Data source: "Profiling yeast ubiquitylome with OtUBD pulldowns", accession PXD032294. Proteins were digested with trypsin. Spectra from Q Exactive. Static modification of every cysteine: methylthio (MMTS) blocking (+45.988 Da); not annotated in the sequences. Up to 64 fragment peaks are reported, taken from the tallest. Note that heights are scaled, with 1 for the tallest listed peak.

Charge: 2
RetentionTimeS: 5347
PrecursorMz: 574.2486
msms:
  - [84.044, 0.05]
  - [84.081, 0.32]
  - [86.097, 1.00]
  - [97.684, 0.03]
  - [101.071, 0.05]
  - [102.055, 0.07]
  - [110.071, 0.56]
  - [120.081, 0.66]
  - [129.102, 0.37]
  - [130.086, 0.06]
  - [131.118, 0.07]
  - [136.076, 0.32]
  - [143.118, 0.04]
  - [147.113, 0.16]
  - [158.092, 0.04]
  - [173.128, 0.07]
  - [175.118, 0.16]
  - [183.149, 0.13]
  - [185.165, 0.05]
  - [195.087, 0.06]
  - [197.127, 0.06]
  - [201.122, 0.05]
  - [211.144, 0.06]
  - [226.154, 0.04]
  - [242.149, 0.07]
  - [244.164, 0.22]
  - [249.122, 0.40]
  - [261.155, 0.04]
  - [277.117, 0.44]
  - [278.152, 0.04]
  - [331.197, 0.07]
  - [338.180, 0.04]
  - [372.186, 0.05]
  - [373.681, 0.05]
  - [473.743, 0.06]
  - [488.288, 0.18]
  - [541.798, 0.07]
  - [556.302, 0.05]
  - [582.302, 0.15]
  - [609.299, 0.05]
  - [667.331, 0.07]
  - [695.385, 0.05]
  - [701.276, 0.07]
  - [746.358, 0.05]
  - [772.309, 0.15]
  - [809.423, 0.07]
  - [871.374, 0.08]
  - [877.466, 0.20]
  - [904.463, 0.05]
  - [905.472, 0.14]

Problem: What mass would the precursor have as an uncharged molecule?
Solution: Mass (neutral) 1146.483 Da, computed as (m/z − 1.00728) × 2.

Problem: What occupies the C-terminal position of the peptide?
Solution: Lysine [K].

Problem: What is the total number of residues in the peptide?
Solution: 9 amino acid residues.

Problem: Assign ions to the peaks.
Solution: 84.04 = immonium E-H2O, 84.08 = immonium K-NH3, 101.07 = immonium Q, 102.06 = immonium E, 120.08 = immonium F, 129.10 = y1-H2O, 130.09 = y1-NH3, 136.08 = immonium Y, 147.11 = y1, 249.12 = a2, 261.16 = y2, 277.12 = b2, 372.19 = y3-NH3, 701.28 = y5, 772.31 = y6, 871.37 = y7

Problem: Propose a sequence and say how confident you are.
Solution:
  FEVACYQNK (99%)

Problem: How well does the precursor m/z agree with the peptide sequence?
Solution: The calculated m/z equals 574.2492; accordingly, the error equals -1.0 ppm.

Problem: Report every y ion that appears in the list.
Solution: y1, y2, y5, y6 and y7.

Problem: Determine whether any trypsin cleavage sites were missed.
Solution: It has none.